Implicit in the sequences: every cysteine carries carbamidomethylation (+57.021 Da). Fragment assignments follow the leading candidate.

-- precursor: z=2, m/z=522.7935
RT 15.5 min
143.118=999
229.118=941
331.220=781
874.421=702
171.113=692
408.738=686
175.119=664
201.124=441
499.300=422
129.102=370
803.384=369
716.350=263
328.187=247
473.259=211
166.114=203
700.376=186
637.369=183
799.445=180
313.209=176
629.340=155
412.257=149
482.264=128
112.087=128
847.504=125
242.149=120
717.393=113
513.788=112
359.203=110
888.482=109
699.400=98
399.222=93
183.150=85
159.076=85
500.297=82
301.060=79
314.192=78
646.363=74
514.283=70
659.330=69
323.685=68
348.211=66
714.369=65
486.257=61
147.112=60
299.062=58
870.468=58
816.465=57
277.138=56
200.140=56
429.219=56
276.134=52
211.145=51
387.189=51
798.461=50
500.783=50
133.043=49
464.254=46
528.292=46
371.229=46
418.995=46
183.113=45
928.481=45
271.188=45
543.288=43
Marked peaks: {"175.119": "y1", "331.220": "y2", "646.363": "y5", "323.685": "y5(2+)", "717.393": "y6", "359.203": "y6(2+)", "816.465": "y7", "408.738": "y7(2+)", "473.259": "y8(2+)", "229.118": "b2", "328.187": "b3", "399.222": "b4", "714.369": "b7", "870.468": "b8", "313.209": "y2-18", "314.192": "y2-17", "429.219": "y3-17", "528.292": "y4-17", "629.340": "y5-17", "700.376": "y6-17", "798.461": "y7-18", "799.445": "y7-17", "928.481": "y8-17", "464.254": "y8-18(2+)", "482.264": "b5-18", "201.124": "a2", "371.229": "a4", "513.788": "prec-18(2+)", "514.283": "prec-17(2+)", "143.118": "int VA-28", "171.113": "int VA", "387.189": "int ATVD", "112.087": "immonium R-17"}
Proposed peptide: VEVATVDRR (0.99)
PTMs: none | Intensity explained: 65% | Bonds covered: 6 of 8 | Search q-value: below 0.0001 | Species: Frankia alni | Observed mass: 1043.572 Da

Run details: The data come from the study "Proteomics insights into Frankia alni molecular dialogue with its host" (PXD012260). Organism of origin: Frankia alni ACN14a. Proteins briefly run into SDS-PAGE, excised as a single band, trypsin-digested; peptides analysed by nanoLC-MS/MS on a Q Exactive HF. Conditions of this sample: strain: ACN14a. Peptides were produced with trypsin as the protease.